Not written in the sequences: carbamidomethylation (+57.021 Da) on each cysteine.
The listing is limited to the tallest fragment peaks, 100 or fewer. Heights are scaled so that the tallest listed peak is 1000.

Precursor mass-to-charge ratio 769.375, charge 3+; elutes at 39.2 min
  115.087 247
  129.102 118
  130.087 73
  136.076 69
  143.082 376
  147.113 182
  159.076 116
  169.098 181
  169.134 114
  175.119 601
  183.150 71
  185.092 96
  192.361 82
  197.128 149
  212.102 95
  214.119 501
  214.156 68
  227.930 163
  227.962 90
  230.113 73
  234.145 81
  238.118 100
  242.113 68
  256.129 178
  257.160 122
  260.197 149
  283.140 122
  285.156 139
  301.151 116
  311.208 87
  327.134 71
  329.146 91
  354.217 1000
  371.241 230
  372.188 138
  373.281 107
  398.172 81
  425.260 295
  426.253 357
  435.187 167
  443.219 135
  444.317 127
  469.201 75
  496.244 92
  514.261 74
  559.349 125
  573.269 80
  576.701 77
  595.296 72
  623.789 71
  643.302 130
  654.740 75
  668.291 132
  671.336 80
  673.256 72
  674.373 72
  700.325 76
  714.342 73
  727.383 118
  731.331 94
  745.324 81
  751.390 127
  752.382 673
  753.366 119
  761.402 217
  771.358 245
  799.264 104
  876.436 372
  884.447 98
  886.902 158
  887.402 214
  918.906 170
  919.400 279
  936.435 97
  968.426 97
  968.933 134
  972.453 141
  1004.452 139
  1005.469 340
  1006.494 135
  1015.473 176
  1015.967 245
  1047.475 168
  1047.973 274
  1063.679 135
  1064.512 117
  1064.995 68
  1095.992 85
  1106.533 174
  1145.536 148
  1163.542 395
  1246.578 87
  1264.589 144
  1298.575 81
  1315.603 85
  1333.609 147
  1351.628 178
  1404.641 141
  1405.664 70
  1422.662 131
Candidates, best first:
* AAAASAAEAGIASTGTEDSDDALLK (0.99)
Modified residues: none
Elemental formula: C94H156N26O41
Theoretical neutral mass: 2305.0921 Da
Intensity explained: 38%
Protein: 26S proteasome non-ATPase regulatory subunit 4 (PSMD4, A0A0P6IYR6)
Taxon: Heterocephalus glaber
Fragment assignments:
| m/z | ion |
|---|---|
| 115.09 | a2 |
| 129.10 | y1-H2O |
| 130.09 | y1-NH3 |
| 143.08 | b2 |
| 147.11 | y1 |
| 212.10 | int AAS-H2O |
| 214.12 | b3 |
| 230.11 | int AAS |
| 257.16 | a4 |
| 260.20 | y2 |
| 285.16 | b4 |
| 301.15 | int AAAS |
| 329.15 | int AEAG |
| 372.19 | b5 |
| 373.28 | y3 |
| 444.32 | y4 |
| 514.26 | b7 |
| 559.35 | y5 |
| 573.27 | y11-H2O++ |
| 623.79 | y12-H2O++ |
| 643.30 | b8 |
| 674.37 | y6 |
| 714.34 | b9 |
| 761.40 | y7 |
| 771.36 | b10 |
| 876.44 | y8 |
| 884.45 | b11 |
| 1005.47 | y9 |
| 1106.53 | y10 |
| 1145.54 | y11-H2O |
| 1163.54 | y11 |
| 1246.58 | y12-H2O |
| 1264.59 | y12 |
| 1333.61 | y13-H2O |
| 1351.63 | y13 |
| 1404.64 | y14-H2O |
| 1422.66 | y14 |

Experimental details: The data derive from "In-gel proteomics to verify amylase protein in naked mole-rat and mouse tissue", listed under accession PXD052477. Species in the dataset: Mus musculus and Heterocephalus glaber. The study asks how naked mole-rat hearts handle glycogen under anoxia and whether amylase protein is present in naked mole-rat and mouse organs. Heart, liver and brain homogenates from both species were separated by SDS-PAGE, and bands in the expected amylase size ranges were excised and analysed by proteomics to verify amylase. Recorded for this sample: extract: in-gel tryptic digest. Proteolysis was carried out with trypsin. Recorded with HCD fragmentation (instrument: Orbitrap Exploris 480).